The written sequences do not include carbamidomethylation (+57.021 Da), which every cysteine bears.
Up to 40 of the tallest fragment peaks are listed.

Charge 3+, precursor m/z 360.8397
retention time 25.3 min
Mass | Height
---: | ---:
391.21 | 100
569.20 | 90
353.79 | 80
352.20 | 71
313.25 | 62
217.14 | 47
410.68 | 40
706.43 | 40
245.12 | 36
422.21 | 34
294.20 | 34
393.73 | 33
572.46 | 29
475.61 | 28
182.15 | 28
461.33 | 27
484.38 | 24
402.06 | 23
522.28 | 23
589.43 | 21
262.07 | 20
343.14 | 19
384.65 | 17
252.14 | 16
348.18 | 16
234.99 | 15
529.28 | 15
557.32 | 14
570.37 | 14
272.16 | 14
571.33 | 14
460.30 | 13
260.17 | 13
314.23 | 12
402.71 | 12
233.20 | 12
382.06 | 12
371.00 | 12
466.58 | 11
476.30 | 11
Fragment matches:
262.07 y2
422.21 y3
569.20 y4
706.43 y5
353.79 y5^2
484.38 y7^2
233.20 a2
410.68 y6^2 or b6^2
570.37 y4+i
Candidate: LFNHFCSR
Certainty: 0.98
Chemical formula: C48H69N15O12S; Mass error: +0.2 ppm; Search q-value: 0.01; Organism: Mus musculus; Observed mass: 1079.497 Da; Stretches of unproven order: F2-N3, S7-R8

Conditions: Organism(s): Mus musculus. Sample conditions: material: oncogene-expressing (E1A, HRas G12V) mouse embryonic fibroblasts; genotype: control shRNA (Renilla); medium: DMEM with 10% FBS. Digestion of the proteins employed trypsin. Instrument used: Orbitrap Eclipse. Fragmentation used: HCD. The fragment scans are low resolution (about ±0.5 m/z).